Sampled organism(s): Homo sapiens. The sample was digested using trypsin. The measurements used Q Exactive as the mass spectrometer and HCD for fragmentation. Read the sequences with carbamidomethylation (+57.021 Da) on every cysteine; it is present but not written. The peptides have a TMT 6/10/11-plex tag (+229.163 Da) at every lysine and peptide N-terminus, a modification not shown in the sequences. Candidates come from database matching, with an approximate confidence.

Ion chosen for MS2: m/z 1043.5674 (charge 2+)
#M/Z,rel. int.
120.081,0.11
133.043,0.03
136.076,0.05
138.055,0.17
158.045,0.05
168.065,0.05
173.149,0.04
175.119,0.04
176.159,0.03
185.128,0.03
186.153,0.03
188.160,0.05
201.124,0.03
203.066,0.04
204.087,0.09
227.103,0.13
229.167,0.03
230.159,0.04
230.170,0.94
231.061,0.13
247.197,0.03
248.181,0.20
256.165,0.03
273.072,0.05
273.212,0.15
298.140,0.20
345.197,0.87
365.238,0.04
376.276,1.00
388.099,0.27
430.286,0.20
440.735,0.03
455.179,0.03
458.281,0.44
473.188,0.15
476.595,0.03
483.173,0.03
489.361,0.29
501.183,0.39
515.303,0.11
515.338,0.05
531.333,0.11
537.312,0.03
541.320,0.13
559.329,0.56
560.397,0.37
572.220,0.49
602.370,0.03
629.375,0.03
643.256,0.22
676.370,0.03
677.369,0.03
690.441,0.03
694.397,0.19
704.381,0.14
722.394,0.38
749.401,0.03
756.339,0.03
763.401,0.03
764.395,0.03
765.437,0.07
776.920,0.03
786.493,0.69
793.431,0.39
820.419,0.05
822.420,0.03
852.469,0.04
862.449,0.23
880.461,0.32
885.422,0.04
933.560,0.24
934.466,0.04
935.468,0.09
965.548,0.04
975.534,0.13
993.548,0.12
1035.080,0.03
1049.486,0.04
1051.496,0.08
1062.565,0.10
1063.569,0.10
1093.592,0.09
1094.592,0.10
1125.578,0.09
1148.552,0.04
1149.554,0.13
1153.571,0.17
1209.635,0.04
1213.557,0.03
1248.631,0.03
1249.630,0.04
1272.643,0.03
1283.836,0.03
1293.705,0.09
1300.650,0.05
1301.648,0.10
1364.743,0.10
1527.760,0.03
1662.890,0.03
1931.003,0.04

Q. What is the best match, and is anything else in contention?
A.
#1 DLTYASLCFPEAIK | very strong, 99%

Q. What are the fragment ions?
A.
m/z 376.28: y1+
m/z 489.36: y2+
m/z 560.40: y3+
m/z 786.49: y5+
m/z 933.56: y6+
m/z 1093.59: y7+
m/z 1293.71: y9+
m/z 1364.74: y10+
m/z 345.20: b1+
m/z 458.28: b2+
m/z 559.33: b3+
m/z 722.39: b4+
m/z 793.43: b5+
m/z 880.46: b6+
m/z 993.55: b7+
m/z 1153.57: b8+
m/z 1300.65: b9+
m/z 541.32: b3-H2O+
m/z 704.38: b4-H2O+
m/z 862.45: b6-H2O+
m/z 975.53: b7-H2O+
m/z 430.29: a2+
m/z 531.33: a3+
m/z 694.40: a4+
m/z 765.44: a5+
m/z 852.47: a6+
m/z 965.55: a7+
m/z 1125.58: a8+
m/z 1272.64: a9+
m/z 185.13: internal AI
m/z 201.12: internal SL
m/z 227.10: internal PE
m/z 298.14: internal PEA
m/z 120.08: immonium F
m/z 133.04: immonium C(cam)
m/z 136.08: immonium Y
m/z 230.17: whole tag
m/z 1094.59: y7+ isotope